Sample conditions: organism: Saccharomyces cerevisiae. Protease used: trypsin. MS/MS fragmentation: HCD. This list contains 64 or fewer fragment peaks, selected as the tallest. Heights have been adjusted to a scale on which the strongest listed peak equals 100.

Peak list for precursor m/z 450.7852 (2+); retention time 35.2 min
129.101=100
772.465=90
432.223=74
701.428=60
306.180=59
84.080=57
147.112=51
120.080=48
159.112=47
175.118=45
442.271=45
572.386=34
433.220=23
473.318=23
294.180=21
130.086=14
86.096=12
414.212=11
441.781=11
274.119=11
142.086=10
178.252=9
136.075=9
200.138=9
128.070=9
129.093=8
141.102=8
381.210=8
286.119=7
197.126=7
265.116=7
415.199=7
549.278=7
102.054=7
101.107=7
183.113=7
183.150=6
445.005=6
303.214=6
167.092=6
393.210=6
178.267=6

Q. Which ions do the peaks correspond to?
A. 84.080 (immonium K-NH3); 86.096 (immonium L/I); 101.107 (a1); 102.054 (immonium E); 175.118 (y1); 183.113 (b2-NH3); 200.138 (b2); 303.214 (y2); 441.781 (precursor-H2O 2+); 442.271 (precursor-NH3 2+); 473.318 (y4); 572.386 (y5); 701.428 (y6); 772.465 (y7)

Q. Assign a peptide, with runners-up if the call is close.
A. KAEVGLKR
Probability: 99%

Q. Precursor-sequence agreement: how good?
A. The calculated m/z comes out at 450.7849, for an error of +0.7 ppm.

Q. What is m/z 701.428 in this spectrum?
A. Ion: y6. m/z: 701.428. Corresponds to the last 6 residues (EVGLKR), charge 1+.

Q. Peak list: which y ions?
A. y1, y2, y4, y5, y6 and y7.

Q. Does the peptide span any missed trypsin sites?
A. Number missed: 2, directly after K1 and K7.